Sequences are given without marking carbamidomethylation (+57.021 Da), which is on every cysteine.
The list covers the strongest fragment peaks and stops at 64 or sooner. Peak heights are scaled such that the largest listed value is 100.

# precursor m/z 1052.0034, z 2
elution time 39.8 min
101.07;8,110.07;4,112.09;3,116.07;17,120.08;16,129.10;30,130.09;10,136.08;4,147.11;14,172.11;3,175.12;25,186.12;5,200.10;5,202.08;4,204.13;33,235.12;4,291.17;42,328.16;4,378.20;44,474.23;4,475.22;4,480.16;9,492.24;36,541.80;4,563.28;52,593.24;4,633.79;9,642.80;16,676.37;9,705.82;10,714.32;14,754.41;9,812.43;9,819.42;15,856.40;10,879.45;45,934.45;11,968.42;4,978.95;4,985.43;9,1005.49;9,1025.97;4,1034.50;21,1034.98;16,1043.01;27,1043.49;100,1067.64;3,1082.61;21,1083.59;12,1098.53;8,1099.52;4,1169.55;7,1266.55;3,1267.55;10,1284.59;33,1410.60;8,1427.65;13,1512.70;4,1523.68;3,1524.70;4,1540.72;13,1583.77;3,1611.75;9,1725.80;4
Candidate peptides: {"QAQQERDELADE(me)IANSSGK": "90%"}
PTMs: methylation on E12 | Chemical formula: C84H139N27O36 | Theoretical neutral mass: 2101.9876 Da | Precursor error: +2.2 ppm | Bond coverage: 14 of 18 | Order not fixed by the main ion series: Q1-A2, Q4-D7
Peak labels:
101.07;8 a1,110.07;4 ?,112.09;3 R-NH3 immonium,116.07;17 ?,120.08;16 ?,129.10;30 y1-H2O,130.09;10 y1-NH3,136.08;4 ?,147.11;14 y1,172.11;3 a2,175.12;25 ?,186.12;5 y2-H2O,200.10;5 b2,202.08;4 int NS,204.13;33 y2,235.12;4 ?,291.17;42 y3,328.16;4 b3,378.20;44 y4,474.23;4 y5-H2O,475.22;4 y5-NH3,480.16;9 ?,492.24;36 y5,541.80;4 ?,563.28;52 y6,593.24;4 ?,633.79;9 b11-H2O++,642.80;16 b11++,676.37;9 y7,705.82;10 b12-NH3++,714.32;14 b12++,754.41;9 ?,812.43;9 ?,819.42;15 y8,856.40;10 b7,879.45;45 ?,934.45;11 y9,968.42;4 b8-NH3,978.95;4 b18++,985.43;9 b8,1005.49;9 y10,1025.97;4 ?,1034.50;21 ?,1034.98;16 ?,1043.01;27 precursor-H2O++,1043.49;100 precursor-NH3++,1067.64;3 ?,1082.61;21 ?,1083.59;12 ?,1098.53;8 b9,1099.52;4 ?,1169.55;7 b10,1266.55;3 ?,1267.55;10 b11-NH3,1284.59;33 b11,1410.60;8 b12-NH3,1427.65;13 b12,1512.70;4 ?,1523.68;3 b13-NH3,1524.70;4 ?,1540.72;13 b13,1583.77;3 a14,1611.75;9 b14,1725.80;4 b15

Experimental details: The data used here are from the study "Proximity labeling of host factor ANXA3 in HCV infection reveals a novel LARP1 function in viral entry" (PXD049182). The proteins had been digested by trypsin. Spectra were acquired by HCD fragmentation; the instrument was Q Exactive.